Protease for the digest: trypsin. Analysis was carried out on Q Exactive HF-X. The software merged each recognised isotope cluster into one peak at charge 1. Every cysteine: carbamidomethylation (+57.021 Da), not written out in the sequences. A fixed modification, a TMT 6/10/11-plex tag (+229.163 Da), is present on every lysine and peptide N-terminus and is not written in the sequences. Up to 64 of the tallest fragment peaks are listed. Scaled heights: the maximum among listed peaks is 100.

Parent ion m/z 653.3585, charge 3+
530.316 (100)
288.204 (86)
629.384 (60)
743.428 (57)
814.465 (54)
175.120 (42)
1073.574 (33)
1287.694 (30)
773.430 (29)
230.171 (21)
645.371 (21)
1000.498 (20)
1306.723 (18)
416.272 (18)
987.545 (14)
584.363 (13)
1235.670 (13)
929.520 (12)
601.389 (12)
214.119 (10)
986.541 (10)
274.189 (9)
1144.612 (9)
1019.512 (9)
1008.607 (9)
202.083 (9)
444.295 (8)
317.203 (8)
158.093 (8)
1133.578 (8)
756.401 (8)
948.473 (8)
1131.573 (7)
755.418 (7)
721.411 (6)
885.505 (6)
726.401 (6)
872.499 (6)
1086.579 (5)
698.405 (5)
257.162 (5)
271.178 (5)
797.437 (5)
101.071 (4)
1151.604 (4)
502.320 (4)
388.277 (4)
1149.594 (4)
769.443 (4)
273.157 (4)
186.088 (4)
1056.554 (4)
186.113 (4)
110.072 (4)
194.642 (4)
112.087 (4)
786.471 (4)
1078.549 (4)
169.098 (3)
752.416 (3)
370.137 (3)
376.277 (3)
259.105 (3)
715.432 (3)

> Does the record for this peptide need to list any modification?
Nope.

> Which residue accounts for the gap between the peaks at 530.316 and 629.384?
Observed 99.068, residue mass 99.068, matched to valine (V).

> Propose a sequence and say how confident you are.
- SVNVNAASGGVQNSGIVR (prob. 0.99)

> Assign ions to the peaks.
530.316: b3+, 629.384: b4+, 743.428: b5+, 814.465: b6+, 175.120: y1+, 1073.574: y11+, 773.430: y7+, 230.171: tag ion, 645.371: y6+, 416.272: b2+, 929.520: y9+, 601.389: a4+, 214.119: int(VN), 986.541: y10+, 274.189: y2+, 1144.612: y12+, 202.083: int(NS), 444.295: y4+, 317.203: b1+, 158.093: y1-NH3+, 756.401: y7-NH3+, 755.418: y7-H2O+, 885.505: b7+, 726.401: b5-NH3+, 872.499: y8+, 1086.579: b10+, 257.162: y2-NH3+, 797.437: b6-NH3+, 101.071: Imm-Q, 502.320: a3+, 388.277: a2+, 186.088: int(NA), 1056.554: y11-NH3+, 112.087: Imm-R-NH3, 786.471: a6+, 259.105: int(NSG), 715.432: a5+

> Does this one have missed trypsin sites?
Missed cleavages: none.

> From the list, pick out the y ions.
y1, y2, y4, y6, y7, y8, y9, y10, y11 and y12.

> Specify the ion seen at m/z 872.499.
mz=872.499; ion=y8+; description=the last 8 residues (VQNSGIVR), charge 1+

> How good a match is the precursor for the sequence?
By calculation the m/z is 653.3587, which means an error of -0.4 ppm.